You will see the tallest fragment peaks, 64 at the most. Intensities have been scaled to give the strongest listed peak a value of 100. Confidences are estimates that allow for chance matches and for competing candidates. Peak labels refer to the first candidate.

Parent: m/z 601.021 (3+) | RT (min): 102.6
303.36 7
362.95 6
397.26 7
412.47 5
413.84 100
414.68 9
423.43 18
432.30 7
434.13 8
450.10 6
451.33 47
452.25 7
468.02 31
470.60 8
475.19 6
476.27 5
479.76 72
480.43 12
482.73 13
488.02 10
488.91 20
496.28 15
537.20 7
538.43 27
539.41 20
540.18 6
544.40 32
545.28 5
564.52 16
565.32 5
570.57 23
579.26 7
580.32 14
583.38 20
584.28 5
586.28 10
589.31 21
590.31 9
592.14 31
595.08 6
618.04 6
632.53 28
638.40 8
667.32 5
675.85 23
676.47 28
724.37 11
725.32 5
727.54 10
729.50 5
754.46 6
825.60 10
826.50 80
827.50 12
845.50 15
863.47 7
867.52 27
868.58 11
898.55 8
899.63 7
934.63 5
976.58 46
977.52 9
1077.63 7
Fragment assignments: y1 (451.33); y2 (538.43); y3 (724.37); y3^2+ (362.95); y5 (934.63); y5^2+ (468.02); b4 (754.46); b5 (867.52); b6^2+ (482.73); b7 (1077.63); b8^2+ (632.53); b9^2+ (675.85); y1 isotope (452.25); y3 isotope (725.32); b5 isotope (868.58)
Match: [TMTpro]-SSQFLPLWSK[TMTpro] (0.98)
Modified residues: a TMTpro tag on the N-terminus and a TMTpro tag on K10
Cleavages seen: 6 of 9
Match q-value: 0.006
Observed mass: 1800.041 Da

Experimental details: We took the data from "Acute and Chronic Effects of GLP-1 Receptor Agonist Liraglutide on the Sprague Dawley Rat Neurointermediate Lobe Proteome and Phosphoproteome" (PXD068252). Sample: Rattus norvegicus. Conditions of this sample: material: neurointermediate lobe of pituitary; strain: Sprague Dawley; fraction: 10. Proteins were cut into peptides with trypsin. Acquisition details: instrument Orbitrap Fusion Lumos, fragmentation CID. Fragment m/z values are accurate only to about 0.5.